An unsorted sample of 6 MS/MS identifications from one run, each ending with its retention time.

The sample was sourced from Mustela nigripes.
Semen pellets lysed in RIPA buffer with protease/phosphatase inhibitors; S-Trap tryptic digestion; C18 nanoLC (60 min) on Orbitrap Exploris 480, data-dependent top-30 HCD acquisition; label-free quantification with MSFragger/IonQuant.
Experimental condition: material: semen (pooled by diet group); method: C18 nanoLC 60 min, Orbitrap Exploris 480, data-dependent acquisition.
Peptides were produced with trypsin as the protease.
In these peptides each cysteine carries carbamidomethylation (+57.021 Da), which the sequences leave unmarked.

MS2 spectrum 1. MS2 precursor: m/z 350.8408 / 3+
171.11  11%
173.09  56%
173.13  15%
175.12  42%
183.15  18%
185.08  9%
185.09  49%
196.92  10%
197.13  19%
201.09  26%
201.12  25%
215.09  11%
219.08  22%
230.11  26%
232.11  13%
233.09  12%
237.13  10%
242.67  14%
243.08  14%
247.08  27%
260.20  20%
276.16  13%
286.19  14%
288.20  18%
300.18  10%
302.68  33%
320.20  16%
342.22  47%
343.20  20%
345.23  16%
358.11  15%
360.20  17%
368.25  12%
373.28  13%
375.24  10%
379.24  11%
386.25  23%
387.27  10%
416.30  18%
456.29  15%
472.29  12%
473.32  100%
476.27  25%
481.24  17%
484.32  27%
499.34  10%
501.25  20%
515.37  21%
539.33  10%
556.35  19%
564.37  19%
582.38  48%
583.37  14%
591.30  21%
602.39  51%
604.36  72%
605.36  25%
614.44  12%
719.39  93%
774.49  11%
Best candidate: AEMDMGLRK
Chance of being right: 99%
Also possible: none
Peaks accounted for:
171.11  11% <unknown>
173.09  56% <a2>
173.13  15% <unknown>
175.12  42% <unknown>
183.15  18% <unknown>
185.08  9% <unknown>
185.09  49% <unknown>
196.92  10% <unknown>
197.13  19% <unknown>
201.09  26% <b2>
201.12  25% <unknown>
215.09  11% <unknown>
219.08  22% <unknown>
230.11  26% <unknown>
232.11  13% <unknown>
233.09  12% <unknown>
237.13  10% <unknown>
242.67  14% <unknown>
243.08  14% <unknown>
247.08  27% <unknown>
260.20  20% <unknown>
276.16  13% <unknown>
286.19  14% <y2-NH3>
288.20  18% <unknown>
300.18  10% <unknown>
302.68  33% <y5++>
320.20  16% <unknown>
342.22  47% <unknown>
343.20  20% <unknown>
345.23  16% <unknown>
358.11  15% <unknown>
360.20  17% <y6++>
368.25  12% <unknown>
373.28  13% <unknown>
375.24  10% <unknown>
379.24  11% <unknown>
386.25  23% <unknown>
387.27  10% <unknown>
416.30  18% <y3>
456.29  15% <y4-NH3>
472.29  12% <unknown>
473.32  100% <y4>
476.27  25% <unknown>
481.24  17% <y8-H2O++>
484.32  27% <unknown>
499.34  10% <unknown>
501.25  20% <unknown>
515.37  21% <unknown>
539.33  10% <unknown>
556.35  19% <unknown>
564.37  19% <unknown>
582.38  48% <unknown>
583.37  14% <unknown>
591.30  21% <unknown>
602.39  51% <unknown>
604.36  72% <y5>
605.36  25% <unknown>
614.44  12% <unknown>
719.39  93% <y6>
774.49  11% <unknown>
tR = 11.5 min

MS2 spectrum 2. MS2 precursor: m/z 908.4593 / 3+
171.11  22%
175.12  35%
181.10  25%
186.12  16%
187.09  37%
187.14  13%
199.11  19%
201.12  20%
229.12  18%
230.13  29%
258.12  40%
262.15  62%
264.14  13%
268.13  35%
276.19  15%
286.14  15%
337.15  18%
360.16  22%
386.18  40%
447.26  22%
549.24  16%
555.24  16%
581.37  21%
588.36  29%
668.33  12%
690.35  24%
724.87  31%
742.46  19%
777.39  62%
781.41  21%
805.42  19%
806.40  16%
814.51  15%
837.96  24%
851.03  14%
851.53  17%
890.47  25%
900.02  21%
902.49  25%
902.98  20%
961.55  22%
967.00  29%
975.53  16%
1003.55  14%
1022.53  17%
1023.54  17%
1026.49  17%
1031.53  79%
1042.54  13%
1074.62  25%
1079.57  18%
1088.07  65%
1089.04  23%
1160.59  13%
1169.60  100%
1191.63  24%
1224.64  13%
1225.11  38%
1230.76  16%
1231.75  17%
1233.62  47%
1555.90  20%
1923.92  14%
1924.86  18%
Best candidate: AWQYIEEEILGFGKPVCDSLGRR
Chance of being right: 99%
Also possible: none
Peaks accounted for:
171.11  22% <internal LG>
175.12  35% <y1>
181.10  25% <unknown>
186.12  16% <internal GK>
187.09  37% <unknown>
187.14  13% <unknown>
199.11  19% <unknown>
201.12  20% <internal SL>
229.12  18% <unknown>
230.13  29% <a2>
258.12  40% <b2>
262.15  62% <unknown>
264.14  13% <unknown>
268.13  35% <unknown>
276.19  15% <unknown>
286.14  15% <unknown>
337.15  18% <unknown>
360.16  22% <unknown>
386.18  40% <b3>
447.26  22% <unknown>
549.24  16% <b4>
555.24  16% <unknown>
581.37  21% <unknown>
588.36  29% <y5>
668.33  12% <unknown>
690.35  24% <unknown>
724.87  31% <y13++>
742.46  19% <unknown>
777.39  62% <unknown>
781.41  21% <y14++>
805.42  19% <unknown>
806.40  16% <unknown>
814.51  15% <unknown>
837.96  24% <y15++>
851.03  14% <unknown>
851.53  17% <unknown>
890.47  25% <unknown>
900.02  21% <unknown>
902.49  25% <y16++>
902.98  20% <unknown>
961.55  22% <unknown>
967.00  29% <y17++>
975.53  16% <unknown>
1003.55  14% <unknown>
1022.53  17% <y18-H2O++>
1023.54  17% <unknown>
1026.49  17% <unknown>
1031.53  79% <y18++>
1042.54  13% <unknown>
1074.62  25% <unknown>
1079.57  18% <y19-NH3++>
1088.07  65% <y19++>
1089.04  23% <unknown>
1160.59  13% <y20-H2O++>
1169.60  100% <y20++>
1191.63  24% <unknown>
1224.64  13% <y21-H2O++>
1225.11  38% <y21-NH3++>
1230.76  16% <unknown>
1231.75  17% <unknown>
1233.62  47% <y21++>
1555.90  20% <unknown>
1923.92  14% <unknown>
1924.86  18% <unknown>
tR = 44.9 min

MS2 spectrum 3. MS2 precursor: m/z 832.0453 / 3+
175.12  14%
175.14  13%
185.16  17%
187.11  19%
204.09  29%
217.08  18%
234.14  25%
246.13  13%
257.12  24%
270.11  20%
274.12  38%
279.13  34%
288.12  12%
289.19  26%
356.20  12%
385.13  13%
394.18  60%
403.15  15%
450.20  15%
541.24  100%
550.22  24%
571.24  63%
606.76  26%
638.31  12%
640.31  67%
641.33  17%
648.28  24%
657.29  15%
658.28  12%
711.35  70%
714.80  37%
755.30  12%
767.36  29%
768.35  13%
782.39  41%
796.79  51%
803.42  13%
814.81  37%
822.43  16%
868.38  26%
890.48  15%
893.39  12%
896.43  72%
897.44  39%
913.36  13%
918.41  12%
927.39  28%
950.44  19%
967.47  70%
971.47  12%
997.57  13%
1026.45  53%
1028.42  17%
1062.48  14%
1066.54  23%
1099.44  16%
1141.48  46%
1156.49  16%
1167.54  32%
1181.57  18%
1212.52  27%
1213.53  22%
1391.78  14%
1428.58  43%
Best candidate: ICINHECVDATDVANAAVFCSK
Chance of being right: 99%
Also possible: none
Peaks accounted for:
175.12  14% <unknown>
175.14  13% <unknown>
185.16  17% <unknown>
187.11  19% <unknown>
204.09  29% <unknown>
217.08  18% <internal TD>
234.14  25% <y2>
246.13  13% <a2>
257.12  24% <internal ANA>
270.11  20% <internal DAT-H2O>
274.12  38% <b2>
279.13  34% <unknown>
288.12  12% <internal DAT>
289.19  26% <unknown>
356.20  12% <internal VANA>
385.13  13% <unknown>
394.18  60% <y3>
403.15  15% <internal DATD>
450.20  15% <unknown>
541.24  100% <y4>
550.22  24% <unknown>
571.24  63% <b9++>
606.76  26% <b10++>
638.31  12% <b5>
640.31  67% <y5>
641.33  17% <unknown>
648.28  24% <b11-H2O++>
657.29  15% <b11++>
658.28  12% <unknown>
711.35  70% <y6>
714.80  37% <b12++>
755.30  12% <unknown>
767.36  29% <b6>
768.35  13% <unknown>
782.39  41% <y7>
796.79  51% <unknown>
803.42  13% <unknown>
814.81  37% <unknown>
822.43  16% <unknown>
868.38  26% <unknown>
890.48  15% <unknown>
893.39  12% <unknown>
896.43  72% <y8>
897.44  39% <unknown>
913.36  13% <unknown>
918.41  12% <unknown>
927.39  28% <b7>
950.44  19% <y9-NH3>
967.47  70% <y9>
971.47  12% <unknown>
997.57  13% <unknown>
1026.45  53% <b8>
1028.42  17% <unknown>
1062.48  14% <unknown>
1066.54  23% <y10>
1099.44  16% <unknown>
1141.48  46% <b9>
1156.49  16% <unknown>
1167.54  32% <unknown>
1181.57  18% <y11>
1212.52  27% <b10>
1213.53  22% <unknown>
1391.78  14% <unknown>
1428.58  43% <b12>
tR = 33.1 min

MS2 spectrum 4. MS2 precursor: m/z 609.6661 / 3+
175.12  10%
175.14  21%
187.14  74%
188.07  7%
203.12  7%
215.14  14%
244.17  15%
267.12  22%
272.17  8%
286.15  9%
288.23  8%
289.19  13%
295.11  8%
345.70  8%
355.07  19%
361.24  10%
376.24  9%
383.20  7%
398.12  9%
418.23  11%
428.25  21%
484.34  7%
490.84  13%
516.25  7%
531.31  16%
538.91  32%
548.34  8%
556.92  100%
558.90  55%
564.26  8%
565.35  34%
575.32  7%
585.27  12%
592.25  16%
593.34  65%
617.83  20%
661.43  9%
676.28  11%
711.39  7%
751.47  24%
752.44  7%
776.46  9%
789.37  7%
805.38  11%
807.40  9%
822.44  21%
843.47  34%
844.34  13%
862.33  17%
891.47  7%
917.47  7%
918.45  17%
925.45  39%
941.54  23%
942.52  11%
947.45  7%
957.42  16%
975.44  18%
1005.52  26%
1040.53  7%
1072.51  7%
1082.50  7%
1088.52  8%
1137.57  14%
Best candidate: ERPPLPPCEPLLPSPK
Chance of being right: 99%
Also possible: none
Peaks accounted for:
175.12  10% <unknown>
175.14  21% <unknown>
187.14  74% <unknown>
188.07  7% <unknown>
203.12  7% <unknown>
215.14  14% <unknown>
244.17  15% <y2>
267.12  22% <unknown>
272.17  8% <unknown>
286.15  9% <b2>
288.23  8% <unknown>
289.19  13% <unknown>
295.11  8% <unknown>
345.70  8% <b6++>
355.07  19% <unknown>
361.24  10% <unknown>
376.24  9% <y7++>
383.20  7% <b3>
398.12  9% <unknown>
418.23  11% <unknown>
428.25  21% <y4>
484.34  7% <unknown>
490.84  13% <unknown>
516.25  7% <unknown>
531.31  16% <unknown>
538.91  32% <unknown>
548.34  8% <unknown>
556.92  100% <unknown>
558.90  55% <unknown>
564.26  8% <unknown>
565.35  34% <a5>
575.32  7% <b5-H2O>
585.27  12% <unknown>
592.25  16% <unknown>
593.34  65% <b5>
617.83  20% <y11++>
661.43  9% <unknown>
676.28  11% <unknown>
711.39  7% <unknown>
751.47  24% <y7>
752.44  7% <unknown>
776.46  9% <unknown>
789.37  7% <unknown>
805.38  11% <unknown>
807.40  9% <unknown>
822.44  21% <unknown>
843.47  34% <unknown>
844.34  13% <unknown>
862.33  17% <unknown>
891.47  7% <unknown>
917.47  7% <unknown>
918.45  17% <unknown>
925.45  39% <unknown>
941.54  23% <unknown>
942.52  11% <unknown>
947.45  7% <unknown>
957.42  16% <unknown>
975.44  18% <unknown>
1005.52  26% <unknown>
1040.53  7% <unknown>
1072.51  7% <unknown>
1082.50  7% <unknown>
1088.52  8% <unknown>
1137.57  14% <unknown>
tR = 29.8 min

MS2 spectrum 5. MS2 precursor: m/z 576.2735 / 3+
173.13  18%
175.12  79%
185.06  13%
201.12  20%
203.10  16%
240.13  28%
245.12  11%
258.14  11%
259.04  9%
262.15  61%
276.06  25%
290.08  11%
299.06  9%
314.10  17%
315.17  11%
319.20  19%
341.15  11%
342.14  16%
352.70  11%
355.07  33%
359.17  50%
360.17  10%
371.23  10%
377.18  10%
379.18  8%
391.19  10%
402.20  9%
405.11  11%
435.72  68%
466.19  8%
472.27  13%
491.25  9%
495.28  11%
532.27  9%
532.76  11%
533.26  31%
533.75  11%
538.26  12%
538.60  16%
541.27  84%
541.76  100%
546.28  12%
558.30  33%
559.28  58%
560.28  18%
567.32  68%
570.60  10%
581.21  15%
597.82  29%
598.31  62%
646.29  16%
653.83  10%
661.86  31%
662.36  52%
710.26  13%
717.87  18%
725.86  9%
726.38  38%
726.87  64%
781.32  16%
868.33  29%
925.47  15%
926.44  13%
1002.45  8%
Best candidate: DCEKIPNIHECRR
Chance of being right: 99%
Also possible: none
Peaks accounted for:
173.13  18% <unknown>
175.12  79% <y1>
185.06  13% <unknown>
201.12  20% <unknown>
203.10  16% <unknown>
240.13  28% <unknown>
245.12  11% <unknown>
258.14  11% <unknown>
259.04  9% <unknown>
262.15  61% <unknown>
276.06  25% <b2>
290.08  11% <unknown>
299.06  9% <unknown>
314.10  17% <unknown>
315.17  11% <unknown>
319.20  19% <unknown>
341.15  11% <unknown>
342.14  16% <unknown>
352.70  11% <unknown>
355.07  33% <unknown>
359.17  50% <unknown>
360.17  10% <unknown>
371.23  10% <internal EKI>
377.18  10% <unknown>
379.18  8% <y5++>
391.19  10% <unknown>
402.20  9% <unknown>
405.11  11% <b3>
435.72  68% <y6++>
466.19  8% <unknown>
472.27  13% <unknown>
491.25  9% <y3>
495.28  11% <unknown>
532.27  9% <y8-H2O++>
532.76  11% <y8-NH3++>
533.26  31% <unknown>
533.75  11% <unknown>
538.26  12% <unknown>
538.60  16% <unknown>
541.27  84% <y8++>
541.76  100% <y8++ isotope>
546.28  12% <unknown>
558.30  33% <unknown>
559.28  58% <unknown>
560.28  18% <unknown>
567.32  68% <unknown>
570.60  10% <precursor-NH3+++>
581.21  15% <unknown>
597.82  29% <y9++>
598.31  62% <unknown>
646.29  16% <b5>
653.83  10% <unknown>
661.86  31% <y10++>
662.36  52% <unknown>
710.26  13% <unknown>
717.87  18% <y11-NH3++>
725.86  9% <unknown>
726.38  38% <y11++>
726.87  64% <unknown>
781.32  16% <unknown>
868.33  29% <unknown>
925.47  15% <unknown>
926.44  13% <unknown>
1002.45  8% <unknown>
tR = 10.3 min

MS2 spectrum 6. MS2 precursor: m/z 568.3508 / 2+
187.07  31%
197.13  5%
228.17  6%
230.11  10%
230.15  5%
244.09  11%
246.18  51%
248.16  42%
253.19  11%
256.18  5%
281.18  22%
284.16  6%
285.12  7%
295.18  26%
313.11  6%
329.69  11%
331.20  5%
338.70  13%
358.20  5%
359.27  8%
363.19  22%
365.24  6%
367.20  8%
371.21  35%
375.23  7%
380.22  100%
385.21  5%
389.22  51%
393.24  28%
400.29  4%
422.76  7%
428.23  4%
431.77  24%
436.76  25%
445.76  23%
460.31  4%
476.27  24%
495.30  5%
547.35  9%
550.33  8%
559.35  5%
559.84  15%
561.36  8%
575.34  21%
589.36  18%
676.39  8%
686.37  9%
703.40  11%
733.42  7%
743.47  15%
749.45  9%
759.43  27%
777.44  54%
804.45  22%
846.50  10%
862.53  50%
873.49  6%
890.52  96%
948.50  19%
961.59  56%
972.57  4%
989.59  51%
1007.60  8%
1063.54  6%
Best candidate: RVHPVSTLVK
Chance of being right: 99%
Also possible: none
Peaks accounted for:
187.07  31% <unknown>
197.13  5% <internal PV>
228.17  6% <y2-H2O>
230.11  10% <unknown>
230.15  5% <unknown>
244.09  11% <unknown>
246.18  51% <y2>
248.16  42% <unknown>
253.19  11% <unknown>
256.18  5% <b2>
281.18  22% <unknown>
284.16  6% <internal PVS>
285.12  7% <unknown>
295.18  26% <b5++>
313.11  6% <unknown>
329.69  11% <b6-H2O++>
331.20  5% <unknown>
338.70  13% <b6++>
358.20  5% <unknown>
359.27  8% <y3>
363.19  22% <unknown>
365.24  6% <a3>
367.20  8% <unknown>
371.21  35% <unknown>
375.23  7% <b3-H2O>
380.22  100% <b7-H2O++>
385.21  5% <internal PVST>
389.22  51% <b7++>
393.24  28% <b3>
400.29  4% <unknown>
422.76  7% <unknown>
428.23  4% <unknown>
431.77  24% <unknown>
436.76  25% <b8-H2O++>
445.76  23% <b8++>
460.31  4% <y4>
476.27  24% <unknown>
495.30  5% <b9++>
547.35  9% <y5>
550.33  8% <unknown>
559.35  5% <precursor-H2O++>
559.84  15% <precursor-NH3++>
561.36  8% <a5>
575.34  21% <unknown>
589.36  18% <b5>
676.39  8% <b6>
686.37  9% <unknown>
703.40  11% <unknown>
733.42  7% <unknown>
743.47  15% <y7>
749.45  9% <unknown>
759.43  27% <b7-H2O>
777.44  54% <b7>
804.45  22% <unknown>
846.50  10% <unknown>
862.53  50% <a8>
873.49  6% <b8-NH3>
890.52  96% <b8>
948.50  19% <unknown>
961.59  56% <a9>
972.57  4% <b9-NH3>
989.59  51% <b9>
1007.60  8% <unknown>
1063.54  6% <unknown>
Likely co-fragmented peptide: ADGSTQVIDTK, 2+, precursor 567.79. Ions: 187.07 b2, 244.09 b3, 248.16 y2, 363.19 y3, 476.27 y4, 575.34 y5, 703.40 y6, 804.45 y7, 948.50 y9
tR = 9.9 min